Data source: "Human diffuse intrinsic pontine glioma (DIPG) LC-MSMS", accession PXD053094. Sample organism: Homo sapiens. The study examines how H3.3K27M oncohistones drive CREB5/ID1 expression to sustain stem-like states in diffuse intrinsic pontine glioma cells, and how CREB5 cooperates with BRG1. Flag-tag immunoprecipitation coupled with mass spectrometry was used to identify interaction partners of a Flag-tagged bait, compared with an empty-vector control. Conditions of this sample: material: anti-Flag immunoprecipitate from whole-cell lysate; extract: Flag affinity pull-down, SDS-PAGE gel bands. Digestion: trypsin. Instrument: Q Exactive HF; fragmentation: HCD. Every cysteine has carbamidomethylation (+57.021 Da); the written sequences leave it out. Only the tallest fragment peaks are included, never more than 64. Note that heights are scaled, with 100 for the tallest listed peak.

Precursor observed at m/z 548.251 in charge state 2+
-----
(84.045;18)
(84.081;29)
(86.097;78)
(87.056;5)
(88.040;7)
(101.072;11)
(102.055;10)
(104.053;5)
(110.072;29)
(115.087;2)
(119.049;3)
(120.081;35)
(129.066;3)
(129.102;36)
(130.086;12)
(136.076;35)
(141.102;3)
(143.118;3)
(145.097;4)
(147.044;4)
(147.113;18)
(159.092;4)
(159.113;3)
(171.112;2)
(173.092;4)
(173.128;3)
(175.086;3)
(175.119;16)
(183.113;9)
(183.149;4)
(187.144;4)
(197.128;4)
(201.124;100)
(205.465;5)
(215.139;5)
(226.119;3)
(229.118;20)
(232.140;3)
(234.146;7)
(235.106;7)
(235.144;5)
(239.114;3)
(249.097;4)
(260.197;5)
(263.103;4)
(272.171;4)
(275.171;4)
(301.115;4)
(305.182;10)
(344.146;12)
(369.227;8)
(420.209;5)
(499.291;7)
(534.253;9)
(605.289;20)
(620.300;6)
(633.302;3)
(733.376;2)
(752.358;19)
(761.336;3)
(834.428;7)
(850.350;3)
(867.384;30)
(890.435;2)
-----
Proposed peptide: DLDFANDASK - confident, 99%
Elemental formula: C46H70N12O19; Share of listed intensity explained: 64%; Protein: Inositol 1,4,5-trisphosphate-gated calcium channel ITPR1 (ITPR1, Q14643); Taxon: Homo sapiens
Peak labels:
147.113: y_1
234.146: y_2
305.182: y_3
420.209: y_4
534.253: y_5
605.289: y_6
752.358: y_7
867.384: y_8
229.118: b_2
344.146: b_3
129.102: y_1-H2O
130.086: y_1-NH3
850.350: y_8-NH3
88.040: a_1
201.124: a_2
235.106: DF-CO internal
263.103: DF internal
301.115: AND internal
84.081: imm(K-NH3)
86.097: imm(L/I)
87.056: imm(N)
120.081: imm(F)